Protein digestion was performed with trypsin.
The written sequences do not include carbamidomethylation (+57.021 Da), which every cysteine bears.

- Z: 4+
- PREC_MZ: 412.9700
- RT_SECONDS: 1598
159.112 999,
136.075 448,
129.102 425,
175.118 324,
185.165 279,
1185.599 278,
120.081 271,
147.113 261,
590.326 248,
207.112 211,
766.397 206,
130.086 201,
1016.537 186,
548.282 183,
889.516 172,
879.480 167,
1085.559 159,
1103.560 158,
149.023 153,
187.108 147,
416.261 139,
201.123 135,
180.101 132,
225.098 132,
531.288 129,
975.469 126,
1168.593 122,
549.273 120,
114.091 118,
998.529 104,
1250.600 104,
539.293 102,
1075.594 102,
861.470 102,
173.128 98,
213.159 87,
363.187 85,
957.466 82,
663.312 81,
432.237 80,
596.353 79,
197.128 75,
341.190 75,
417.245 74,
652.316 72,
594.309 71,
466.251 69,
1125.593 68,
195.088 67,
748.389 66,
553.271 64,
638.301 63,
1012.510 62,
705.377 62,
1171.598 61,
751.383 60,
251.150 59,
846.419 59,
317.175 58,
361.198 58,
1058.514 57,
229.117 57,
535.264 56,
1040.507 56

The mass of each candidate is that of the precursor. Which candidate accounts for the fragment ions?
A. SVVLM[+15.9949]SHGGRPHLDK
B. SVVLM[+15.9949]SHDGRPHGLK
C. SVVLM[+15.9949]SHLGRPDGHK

C
A count of matched b and y ions gives 6 for A, 7 for B and 9 for C.

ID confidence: 99%
Fragment ions: a2 159.112 | y1-H2O 129.102 | y1 147.113 | y7 766.397 | y1-NH3 130.086 | y9 1016.537 | y8 879.480 | y10-H2O 1085.559 | y10 1103.560 | b2 187.108 | y9-H2O 998.529 | y11 1250.600 | y8-H2O 861.470 | y3 341.190 | y7-H2O 748.389 | y5 553.271 | y5-H2O 535.264